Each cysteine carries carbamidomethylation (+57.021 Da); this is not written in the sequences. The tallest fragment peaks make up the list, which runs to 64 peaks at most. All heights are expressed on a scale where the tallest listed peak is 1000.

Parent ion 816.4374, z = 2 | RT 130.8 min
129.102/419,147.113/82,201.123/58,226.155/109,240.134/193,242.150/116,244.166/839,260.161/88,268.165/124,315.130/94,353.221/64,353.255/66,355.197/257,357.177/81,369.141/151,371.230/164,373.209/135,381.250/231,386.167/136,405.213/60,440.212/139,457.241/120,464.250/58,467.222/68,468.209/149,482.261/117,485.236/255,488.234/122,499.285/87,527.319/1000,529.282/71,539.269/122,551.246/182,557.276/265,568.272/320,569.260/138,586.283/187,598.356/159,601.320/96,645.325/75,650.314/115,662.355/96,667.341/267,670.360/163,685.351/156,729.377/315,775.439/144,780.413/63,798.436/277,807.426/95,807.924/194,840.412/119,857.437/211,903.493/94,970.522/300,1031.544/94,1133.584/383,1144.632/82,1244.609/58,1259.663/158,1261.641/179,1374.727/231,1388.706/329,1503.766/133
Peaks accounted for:
- 244.166: y2
- 129.102: y1-H2O
- 1133.584: y10
- 1388.706: b12
- 729.377: y7
- 970.522: y9
- 355.197: y3-H2O
- 1374.727: y12
- 857.437: y8
- 807.924: prec-NH3++
- 240.134: b2-H2O
- 1261.641: y11
- 371.230: b3
- 1259.663: b11
- 775.439: b6
- 373.209: y3
- 1503.766: y13
- 488.234: y4
- 840.412: y8-NH3
- 482.261: b4-NH3
- 242.150: internal LQ
- 226.155: y2-H2O
- 601.320: y5
- 662.355: b5
- 807.426: prec-H2O++
- 903.493: b7
- 1031.544: b9
- 499.285: b4
- 1144.632: b10
- 147.113: y1
- 357.177: internal GAID
- 645.325: b5-NH3
- 353.221: b3-H2O
- 405.213: internal LQY
- 1244.609: y11-NH3
Peptide: KELQYLQGAIDEPK, 0.99
Modified residues: none | Monoisotopic mass: 1630.8566 Da | Bond coverage: 12 of 13 | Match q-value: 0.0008 | Residues whose order the peaks leave open: G8-A9

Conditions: Proteins were digested with trypsin. Fragmentation by HCD; spectra measured on Q Exactive.